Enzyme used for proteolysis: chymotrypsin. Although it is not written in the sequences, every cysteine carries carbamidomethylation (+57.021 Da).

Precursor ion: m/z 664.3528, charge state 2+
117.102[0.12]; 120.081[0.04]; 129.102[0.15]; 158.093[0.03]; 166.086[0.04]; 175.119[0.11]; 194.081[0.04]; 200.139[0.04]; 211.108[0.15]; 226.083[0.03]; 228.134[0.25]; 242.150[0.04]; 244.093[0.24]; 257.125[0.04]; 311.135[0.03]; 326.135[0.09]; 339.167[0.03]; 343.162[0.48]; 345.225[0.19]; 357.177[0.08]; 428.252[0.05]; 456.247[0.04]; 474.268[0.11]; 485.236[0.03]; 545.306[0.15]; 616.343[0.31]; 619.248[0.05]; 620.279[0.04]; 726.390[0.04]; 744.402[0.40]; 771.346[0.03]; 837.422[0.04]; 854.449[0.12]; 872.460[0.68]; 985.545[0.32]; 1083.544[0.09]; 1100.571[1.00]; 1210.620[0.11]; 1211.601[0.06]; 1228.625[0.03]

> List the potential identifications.
VQDIQQAAEGLR
Posterior probability: 99%
Other candidates: n/a

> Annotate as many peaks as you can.
y1-NH3 = 158.093; y1 = 175.119; a2 = 200.139; b2-NH3 = 211.108; b2 = 228.134; internal IQ = 242.150; internal QD = 244.093; internal QQ = 257.125; b3-NH3 = 326.135; b3 = 343.162; y3 = 345.225; internal QDI = 357.177; a4 = 428.252; b4 = 456.247; y4 = 474.268; internal QDIQ = 485.236; y5 = 545.306; y6 = 616.343; y7-H2O = 726.390; y7 = 744.402; y8 = 872.460; y9 = 985.545; y10-NH3 = 1083.544; y10 = 1100.571; y11-H2O = 1210.620; y11-NH3 = 1211.601; y11 = 1228.625

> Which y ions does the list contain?
y1, y3, y4, y5, y6, y7, y8, y9, y10 and y11.

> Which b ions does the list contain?
b2, b3 and b4.

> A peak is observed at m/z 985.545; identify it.
m/z 985.545 is identified as y9, representing the last 9 residues (IQQAAEGLR), charge 1+.